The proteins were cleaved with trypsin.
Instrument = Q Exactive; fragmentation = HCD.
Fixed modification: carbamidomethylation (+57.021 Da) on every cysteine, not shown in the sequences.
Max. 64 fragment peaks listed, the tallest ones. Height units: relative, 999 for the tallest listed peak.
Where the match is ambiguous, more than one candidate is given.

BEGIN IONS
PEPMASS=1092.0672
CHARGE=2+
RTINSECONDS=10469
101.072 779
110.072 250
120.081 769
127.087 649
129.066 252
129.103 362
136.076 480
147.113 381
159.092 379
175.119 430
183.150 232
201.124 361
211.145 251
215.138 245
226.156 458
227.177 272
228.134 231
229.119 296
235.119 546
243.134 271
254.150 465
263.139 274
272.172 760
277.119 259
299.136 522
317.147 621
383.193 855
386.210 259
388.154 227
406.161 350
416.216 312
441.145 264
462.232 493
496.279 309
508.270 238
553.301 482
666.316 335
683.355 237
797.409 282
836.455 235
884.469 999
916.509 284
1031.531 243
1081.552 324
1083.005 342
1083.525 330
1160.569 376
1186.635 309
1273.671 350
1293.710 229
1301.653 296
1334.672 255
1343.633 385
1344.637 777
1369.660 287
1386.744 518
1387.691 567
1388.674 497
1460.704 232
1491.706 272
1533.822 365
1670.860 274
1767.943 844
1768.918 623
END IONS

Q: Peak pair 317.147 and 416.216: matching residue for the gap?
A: The peaks are 99.069 apart, matching valine (V) with residue mass 99.068.

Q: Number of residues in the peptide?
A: Residue count: 19.

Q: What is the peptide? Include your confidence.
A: STQVPHFLLEDLLLDEGTR
Certainty: 0.99

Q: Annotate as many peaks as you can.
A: 101.072 immonium Q, 110.072 immonium H, 120.081 immonium F, 175.119 y1, 299.136 b3-18, 317.147 b3, 416.216 b4, 462.232 y4, 797.409 b7, 884.469 y15(2+), 916.509 y8, 1031.531 y9, 1160.569 y10, 1273.671 y11, 1386.744 y12, 1533.822 y13, 1670.860 y14, 1767.943 y15

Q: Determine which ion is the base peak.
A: m/z: 884.469 | Ion: y15(2+) | Description: the last 15 residues (PHFLLEDLLLDEGTR), charge 2+

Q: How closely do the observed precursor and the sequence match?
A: Error in ppm: -3.3 (calculated m/z 1092.0708).

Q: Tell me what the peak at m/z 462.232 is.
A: Ion y4 is the peak at m/z 462.232: the last 4 residues (EGTR), charge 1+.

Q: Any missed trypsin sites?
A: No missed sites.